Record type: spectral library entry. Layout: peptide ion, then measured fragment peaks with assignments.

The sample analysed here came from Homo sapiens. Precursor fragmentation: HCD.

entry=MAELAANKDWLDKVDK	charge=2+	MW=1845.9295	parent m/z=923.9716
     Peak       m/z       int       ion
        1   104.053     0.112 M immonium
        2   110.072     0.127
        3   120.081     0.152
        4   129.103     0.447    y1-H2O
        5   136.076     0.097
        6   147.113     0.254        y1
        7   175.090     0.180        a2
        8   175.119     0.272
        9   203.085     0.371        b2
       10   215.140     0.106
       11   223.085     0.148
       12   226.119     0.083
       13   244.130     0.145    y2-H2O
       14   262.140     0.396        y2
       15   314.170     0.165 AEL internal
       16   332.128     1.000        b3
       17   343.199     0.089    y3-H2O
       18   361.208     0.365        y3
       19   385.208     0.156 AELA internal
       20   403.166     0.114
       21   417.219     0.105        a4
       22   445.211     0.282        b4
       23   488.254     0.122        a5
       24   489.304     0.348        y4
       25   516.250     0.229        b5
       26   587.289     0.109        b6
       27   604.332     0.186        y5
       28   695.896     0.083
       29   701.870     0.196    y12 2+
       30   717.418     0.122        y6
       31   758.412     0.267    y13 2+
       32   761.375     0.081
       33   785.402     0.093
       34   788.464     0.088
       35   793.406     0.249    b14 2+
       36   814.435     0.090
       37   822.935     0.231    y14 2+
       38   848.408     0.112
       39   850.920     0.388    b15 2+
       40   851.422     0.445 b15 2+ 13C
       41   856.474     0.091
       42   858.452     0.131    y15 2+
       43   860.432     0.114
       44   871.907     0.095
       45   903.495     0.312        y7
       46   914.967     0.263 precursor-H2O 2+
       47   915.463     0.525 precursor-NH3 2+
       48   944.452     0.275        b9
       49  1018.521     0.295        y8
       50  1042.539     0.096
       51  1044.584     0.145
       52  1130.542     0.093       b10
       53  1141.603     0.085
       54  1146.618     0.198        y9
       55  1172.639     0.150
       56  1243.618     0.171       b11
       57  1260.658     0.262       y10
       58  1331.696     0.454       y11
       59  1358.641     0.301       b12
       60  1382.792     0.095
       61  1383.788     0.198
       62  1402.735     0.325       y12
       63  1486.746     0.086       b13
       64  1585.815     0.109       b14
Chance of being right: 99%

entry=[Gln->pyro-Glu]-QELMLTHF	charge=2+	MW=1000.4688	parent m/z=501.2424
     Peak       m/z       int       ion
        1   110.072     0.333 H immonium
        2   120.081     0.051 F immonium
        3   138.066     0.049
        4   156.077     0.042
        5   166.061     0.016
        6   166.086     0.017        y1
        7   167.081     0.014
        8   167.093     0.036
        9   169.120     0.011
       10   169.134     0.159
       11   193.109     0.012
       12   195.076     0.056
       13   195.088     0.050
       14   197.128     0.010 LT-H2O internal
       15   211.119     0.042 TH-CO internal
       16   213.086     0.055        a2
       17   215.139     0.012 LT internal
       18   217.137     0.175 LM-CO internal
       19   221.104     0.037 TH-H2O internal
       20   222.087     0.046
       21   223.071     0.012    b2-H2O
       22   239.114     0.427 TH internal
       23   241.082     0.130        b2
       24   245.132     0.067 LM internal
       25   249.098     0.014
       26   257.142     0.027
       27   267.108     0.010
       28   285.106     0.011
       29   285.135     0.151    y2-H2O
       30   290.160     0.037
       31   290.194     0.015
       32   300.661     0.014
       33   303.145     0.993        y2
       34   308.172     0.074
       35   316.177     0.029
       36   326.171     0.223        a3
       37   334.188     0.103 LTH-H2O internal
       38   336.158     0.015    b3-H2O
       39   351.145     0.013
       40   352.198     0.241 LTH internal
       41   354.166     1.000        b3
       42   370.154     0.015
       43   370.208     0.034
       44   386.184     0.068    y3-H2O
       45   404.193     0.525        y3
       46   409.209     0.193
       47   414.177     0.031
       48   437.233     0.031
       49   438.214     0.057
       50   455.241     0.056
       51   464.958     0.029
       52   465.228     0.038
       53   471.272     0.010
       54   482.243     0.014
       55   482.818     0.011
       56   483.240     0.096 MLTH internal
       57   485.204     0.049        b4
       58   495.830     0.015
       59   499.264     0.105    y4-H2O
       60   517.277     0.756        y4
       61   630.306     0.049    y5-H2O
       62   648.210     0.017
       63   648.318     0.424        y5
       64   761.397     0.067        y6
Chance of being right: 99%